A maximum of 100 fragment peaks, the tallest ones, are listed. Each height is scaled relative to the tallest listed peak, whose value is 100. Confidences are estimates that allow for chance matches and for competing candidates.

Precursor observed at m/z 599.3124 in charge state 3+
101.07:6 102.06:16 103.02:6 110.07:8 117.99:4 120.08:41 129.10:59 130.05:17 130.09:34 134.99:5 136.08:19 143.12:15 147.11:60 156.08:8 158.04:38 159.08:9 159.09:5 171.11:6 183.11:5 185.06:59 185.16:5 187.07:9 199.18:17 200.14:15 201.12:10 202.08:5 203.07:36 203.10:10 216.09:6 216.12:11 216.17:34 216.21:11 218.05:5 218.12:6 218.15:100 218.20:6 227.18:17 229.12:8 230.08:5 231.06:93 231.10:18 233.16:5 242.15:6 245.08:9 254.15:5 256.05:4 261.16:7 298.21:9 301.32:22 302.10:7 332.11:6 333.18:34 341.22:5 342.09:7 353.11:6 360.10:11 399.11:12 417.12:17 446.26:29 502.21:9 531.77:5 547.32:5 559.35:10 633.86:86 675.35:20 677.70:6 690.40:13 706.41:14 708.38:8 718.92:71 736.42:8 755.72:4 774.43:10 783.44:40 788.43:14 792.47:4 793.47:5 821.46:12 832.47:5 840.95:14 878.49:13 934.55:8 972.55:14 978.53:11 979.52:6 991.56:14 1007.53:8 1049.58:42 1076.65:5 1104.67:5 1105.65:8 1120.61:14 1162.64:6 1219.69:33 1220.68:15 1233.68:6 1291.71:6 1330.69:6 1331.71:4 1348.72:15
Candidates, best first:
1) N(deam)DEGIAYRGLFIIDAK [99%]
PTMs: deamidation on N1
Calculated monoisotopic mass: 1794.9152 Da
Error: +0.1 ppm
Intensity explained: 58%
Backbone bonds with an ion: 10 of 15
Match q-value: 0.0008
Taxon: Mus musculus
Precursor neutral mass: 1794.915 Da
Assignments:
218.15,y2
231.06,b2
633.86,y11 2+
718.92,y13 2+
147.11,y1
129.10,y1-H2O
120.08,imm(F)
783.44,y14 2+
203.07,a2
333.18,y3
130.09,y1-NH3
446.26,y4
136.08,imm(Y)
417.12,b4
227.18,internal II
199.18,internal II-CO
102.06,imm(E)
200.14,y2-H2O
143.12,internal GI-CO
840.95,y15 2+
706.41,y6
690.40,y12 2+
399.11,b4-H2O
360.10,b3
774.43,y14-H2O 2+
201.12,y2-NH3
245.08,internal DE
159.08,internal EG-CO
187.07,internal EG
229.12,internal ID
302.10,internal DEG
342.09,b3-H2O
261.16,internal LF
242.15,internal GIA
171.11,internal GI
332.11,a3
233.16,internal LF-CO

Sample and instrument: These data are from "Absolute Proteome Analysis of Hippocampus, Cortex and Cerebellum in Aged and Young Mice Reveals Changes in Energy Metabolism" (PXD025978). Material from Mus musculus was analysed. Sample details: strain: C57BL/10J; extract: SDS lysate, MED FASP LysC and trypsin digest. The sample was digested using trypsin. How were the spectra acquired? On Q Exactive HF, using HCD.